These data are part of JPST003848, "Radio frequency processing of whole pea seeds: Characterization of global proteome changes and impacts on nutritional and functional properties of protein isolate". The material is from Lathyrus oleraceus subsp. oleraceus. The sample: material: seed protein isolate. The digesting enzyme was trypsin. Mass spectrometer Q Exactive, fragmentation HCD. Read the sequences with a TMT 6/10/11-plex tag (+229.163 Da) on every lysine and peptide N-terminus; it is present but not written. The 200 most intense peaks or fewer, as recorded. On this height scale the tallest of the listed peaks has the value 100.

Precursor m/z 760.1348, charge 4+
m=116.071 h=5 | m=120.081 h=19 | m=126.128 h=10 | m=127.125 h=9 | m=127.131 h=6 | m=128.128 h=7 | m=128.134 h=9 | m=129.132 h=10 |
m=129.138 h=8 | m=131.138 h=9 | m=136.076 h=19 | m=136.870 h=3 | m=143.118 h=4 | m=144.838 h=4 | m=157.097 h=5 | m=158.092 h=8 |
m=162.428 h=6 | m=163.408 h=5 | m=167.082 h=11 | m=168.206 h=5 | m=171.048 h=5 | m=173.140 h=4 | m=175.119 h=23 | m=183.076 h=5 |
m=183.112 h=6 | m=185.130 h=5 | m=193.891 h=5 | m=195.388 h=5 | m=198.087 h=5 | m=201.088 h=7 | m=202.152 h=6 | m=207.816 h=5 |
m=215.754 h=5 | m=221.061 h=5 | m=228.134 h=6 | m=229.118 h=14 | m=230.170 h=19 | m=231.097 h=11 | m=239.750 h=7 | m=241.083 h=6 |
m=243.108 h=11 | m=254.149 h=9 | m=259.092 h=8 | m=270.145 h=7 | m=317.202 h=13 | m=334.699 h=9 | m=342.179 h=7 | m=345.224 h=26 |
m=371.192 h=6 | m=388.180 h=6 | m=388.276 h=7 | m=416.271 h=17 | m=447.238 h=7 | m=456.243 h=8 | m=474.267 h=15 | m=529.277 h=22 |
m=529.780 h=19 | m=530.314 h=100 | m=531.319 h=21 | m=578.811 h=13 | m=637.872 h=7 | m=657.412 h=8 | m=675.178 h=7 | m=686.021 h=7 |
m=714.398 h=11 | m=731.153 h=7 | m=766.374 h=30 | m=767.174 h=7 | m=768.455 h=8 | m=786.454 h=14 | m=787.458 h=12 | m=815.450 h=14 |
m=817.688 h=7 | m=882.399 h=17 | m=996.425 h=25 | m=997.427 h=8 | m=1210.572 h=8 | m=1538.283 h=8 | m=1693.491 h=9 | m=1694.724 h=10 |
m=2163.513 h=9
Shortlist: {"SVNPSTNQVIASVTEATLDDYEEGLR": "90%"}
Mods: only the fixed ones | Chemical formula: C126[13C]4H210N33[15N]O49 | Theoretical neutral mass: 3036.5090 Da | Explained intensity: 57% | Backbone bonds with an ion: 10 of 25 | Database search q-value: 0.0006 | Specificity: one end was not made by the enzyme
Peak identities: 530.31 -> b3 | 766.37 -> y6 | 345.22 -> y3 | 996.43 -> y8 | 175.12 -> y1 | 531.32 -> b3 isotope | 230.17 -> whole tag | 136.08 -> imm Y | 416.27 -> b2 | 474.27 -> y4 | 229.12 -> internal-LD | 815.45 -> b6 | 317.20 -> b1 | 243.11 -> internal-NQ | 714.40 -> b5 | 231.10 -> internal-TE | 126.13 -> reporter | 129.13 -> reporter | 127.13 -> reporter | 131.14 -> reporter | 128.13 -> reporter | 259.09 -> internal-EE | 997.43 -> y8 isotope | 158.09 -> y1-NH3 | 129.14 -> reporter | 388.28 -> a2 | 201.09 -> internal-EA | 128.13 -> reporter | 342.18 -> internal-NQV | 241.08 -> internal-EE-H2O | 228.13 -> internal-QV | 127.13 -> reporter | 185.13 -> internal-IA | 183.08 -> internal-EA-H2O